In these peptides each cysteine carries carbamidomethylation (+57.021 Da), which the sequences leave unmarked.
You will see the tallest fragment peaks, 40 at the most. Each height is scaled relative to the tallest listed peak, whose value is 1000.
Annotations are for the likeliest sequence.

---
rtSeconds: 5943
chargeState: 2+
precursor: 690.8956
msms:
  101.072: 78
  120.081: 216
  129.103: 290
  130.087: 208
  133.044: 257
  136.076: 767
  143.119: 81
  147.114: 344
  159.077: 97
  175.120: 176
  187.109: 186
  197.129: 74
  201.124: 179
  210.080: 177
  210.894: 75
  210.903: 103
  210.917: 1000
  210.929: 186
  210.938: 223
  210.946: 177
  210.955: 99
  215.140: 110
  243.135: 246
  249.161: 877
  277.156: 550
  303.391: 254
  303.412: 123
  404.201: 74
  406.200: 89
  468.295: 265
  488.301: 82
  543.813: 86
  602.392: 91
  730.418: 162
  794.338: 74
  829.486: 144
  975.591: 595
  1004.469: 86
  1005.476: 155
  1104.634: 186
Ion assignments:
| m/z | ion |
|---|---|
| 147.114 | y(1) +K |
| 602.392 | y(5) |
| 975.591 | y(8) +PYL |
| 488.301 | y(8)(2+) |
| 1104.634 | y(9) +E |
| 277.156 | b(2) +YL |
| 406.200 | b(3) +E |
| 129.103 | y(1)-18 |
| 130.087 | y(1)-17 |
| 543.813 | y(9)-18(2+) |
| 249.161 | a(2) |
| 215.140 | int. LE-28 |
| 243.135 | int. LE |
| 730.418 | int. PYLKEV |
| 136.076 | Imm-Y |
Top candidate: YLEPYLKEVVK
Conf.: strong, 90%
Elemental formula: C67H105N13O18
Theoretical neutral mass: 1379.7701 Da
Bonds covered: 4 of 10
Residues the ladder does not order: Y1-L2, P4-L6, K7-V10

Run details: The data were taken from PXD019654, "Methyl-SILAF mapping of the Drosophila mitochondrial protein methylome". Sampled organism(s): Drosophila melanogaster. The peptides result from digestion with trypsin. The data were collected using HCD fragmentation.